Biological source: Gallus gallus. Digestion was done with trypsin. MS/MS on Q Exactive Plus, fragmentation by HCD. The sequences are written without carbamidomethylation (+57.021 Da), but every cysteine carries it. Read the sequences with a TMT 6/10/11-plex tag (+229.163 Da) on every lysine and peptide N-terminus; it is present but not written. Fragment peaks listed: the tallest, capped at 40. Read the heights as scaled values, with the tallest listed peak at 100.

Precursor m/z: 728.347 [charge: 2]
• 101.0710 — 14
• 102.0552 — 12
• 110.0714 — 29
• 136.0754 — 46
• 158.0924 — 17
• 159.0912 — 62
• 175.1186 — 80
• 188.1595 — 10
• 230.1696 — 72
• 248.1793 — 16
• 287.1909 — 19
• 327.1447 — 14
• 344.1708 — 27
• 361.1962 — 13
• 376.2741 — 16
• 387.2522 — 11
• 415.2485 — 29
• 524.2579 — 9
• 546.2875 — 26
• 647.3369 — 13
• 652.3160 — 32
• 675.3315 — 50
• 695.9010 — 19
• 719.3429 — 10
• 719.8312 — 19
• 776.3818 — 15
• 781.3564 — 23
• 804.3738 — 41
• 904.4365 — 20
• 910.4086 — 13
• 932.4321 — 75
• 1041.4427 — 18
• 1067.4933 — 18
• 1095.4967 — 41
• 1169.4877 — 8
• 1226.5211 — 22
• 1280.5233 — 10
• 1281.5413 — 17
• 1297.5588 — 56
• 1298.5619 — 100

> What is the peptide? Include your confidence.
{"GQMEEQYWR": 0.99}

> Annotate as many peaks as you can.
imm Q (101.07) | imm E (102.06) | imm Y (136.08) | y1-NH3 (158.09) | imm W (159.09) | y1 (175.12) | tag ion (230.17) | b1 (287.19) | y2-NH3 (344.17) | y2 (361.20) | a2 (387.25) | b2 (415.25) | y3 (524.26) | b3 (546.29) | a4 (647.34) | y4 (652.32) | b4 (675.33) | p-H2O++ (719.34) | p-NH3++ (719.83) | a5 (776.38) | y5 (781.36) | b5 (804.37) | a6 (904.44) | y6 (910.41) | b6 (932.43) | y7 (1041.44) | a7 (1067.49) | b7 (1095.50) | y8 (1169.49)

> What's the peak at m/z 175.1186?
m/z 175.1186: y1, the last residue (R), charge 1+.

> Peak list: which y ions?
y1, y2, y3, y4, y5, y6, y7 and y8.

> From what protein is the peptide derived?
WD repeat and HMG-box DNA-binding protein 1 (WDHD1, A0A1D5PDL4), residues 717 to 725.